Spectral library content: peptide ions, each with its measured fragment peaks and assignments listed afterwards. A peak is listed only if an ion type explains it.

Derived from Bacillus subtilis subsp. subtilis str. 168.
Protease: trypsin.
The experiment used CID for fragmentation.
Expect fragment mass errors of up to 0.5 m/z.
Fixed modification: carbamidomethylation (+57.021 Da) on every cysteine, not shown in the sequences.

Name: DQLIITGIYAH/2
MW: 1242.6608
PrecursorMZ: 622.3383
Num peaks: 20
244.07 18 b2
339.24 2 b3-H2O
357.16 32 b3
390.28 11 y3
442.29 6 a4
452.33 3 b4-H2O
470.30 38 b4
500.90 2 y9++
503.30 7 y4
560.30 41 y5
566.48 2 b5-NH3
583.42 19 b5
661.39 39 y6
684.55 20 b6
741.54 4 b7
774.47 100 y7
854.55 14 b8
887.53 39 y8
1000.66 24 y9
1088.74 2 b10
Match confidence: very high